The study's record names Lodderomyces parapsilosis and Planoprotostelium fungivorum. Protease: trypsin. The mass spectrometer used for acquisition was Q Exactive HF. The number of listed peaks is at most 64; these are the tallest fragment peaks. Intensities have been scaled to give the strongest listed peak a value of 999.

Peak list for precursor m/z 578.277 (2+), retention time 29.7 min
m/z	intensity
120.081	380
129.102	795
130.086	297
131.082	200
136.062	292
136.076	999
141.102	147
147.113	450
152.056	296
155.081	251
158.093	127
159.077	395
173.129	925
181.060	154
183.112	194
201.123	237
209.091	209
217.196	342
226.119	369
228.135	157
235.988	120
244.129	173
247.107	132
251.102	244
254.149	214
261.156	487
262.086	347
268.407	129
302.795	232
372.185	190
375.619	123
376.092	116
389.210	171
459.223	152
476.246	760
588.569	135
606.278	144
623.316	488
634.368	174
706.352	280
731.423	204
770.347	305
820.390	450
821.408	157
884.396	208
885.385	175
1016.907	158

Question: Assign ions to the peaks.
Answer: 147.113 (y1 +K), 261.156 (y2 +N), 389.210 (y3 +Q), 476.246 (y4 +S), 623.316 (y5 +F), 770.347 (y6 +M[+15.9949]), 884.396 (y7 +N), 159.077 (b2 +AS), 129.102 (y1-H2O), 130.086 (y1-NH3), 244.129 (y2-NH3), 372.185 (y3-NH3), 459.223 (y4-NH3), 606.278 (y5-NH3), 706.352 (y6-CH4SO), 820.390 (y7-CH4SO), 254.149 (b3-H2O), 131.082 (a2), 120.081 (Imm-F)

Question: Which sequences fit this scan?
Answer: ASLNM[+15.9949]FSQNK
Est. probability: 99%
Could also be: none close